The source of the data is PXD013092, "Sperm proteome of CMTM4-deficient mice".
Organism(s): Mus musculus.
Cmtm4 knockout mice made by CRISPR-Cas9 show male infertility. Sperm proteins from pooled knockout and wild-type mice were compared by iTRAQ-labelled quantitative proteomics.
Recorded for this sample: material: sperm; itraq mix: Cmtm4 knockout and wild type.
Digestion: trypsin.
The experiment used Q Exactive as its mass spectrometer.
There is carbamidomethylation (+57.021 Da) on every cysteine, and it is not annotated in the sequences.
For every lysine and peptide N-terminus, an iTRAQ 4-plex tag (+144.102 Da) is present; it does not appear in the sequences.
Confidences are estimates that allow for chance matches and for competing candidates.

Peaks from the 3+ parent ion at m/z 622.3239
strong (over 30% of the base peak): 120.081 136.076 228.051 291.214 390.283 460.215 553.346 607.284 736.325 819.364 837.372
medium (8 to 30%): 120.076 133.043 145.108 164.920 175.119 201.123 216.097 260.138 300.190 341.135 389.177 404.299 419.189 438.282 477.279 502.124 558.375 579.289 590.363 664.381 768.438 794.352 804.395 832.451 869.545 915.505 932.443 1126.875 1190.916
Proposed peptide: DEAFETIFSQYVK 0.99
Modified residues: only the fixed ones
Formula: C81[13C]6H129N17[15N]2O26
Calculated monoisotopic mass: 1863.9498 Da
Error: +0.0 ppm
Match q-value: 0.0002
Taxon: Mus musculus
Order not shown by the fragments: S9-Q10
Fragment ions: y1 +K 291.214, y2 +V 390.283, y3 +Y 553.346, y5 +SQ 768.438, y6 +F 915.505, b1 +D 260.138, b2 +E 389.177, b3 +A 460.215, b4 +F 607.284, b5 +E 736.325, b6 +T 837.372, y4-NH3 664.381, b6-H2O 819.364, b7-H2O 932.443, a4 579.289, SQ internal 216.097, immonium F 120.081, immonium Y 136.076, cleaved tag 145.108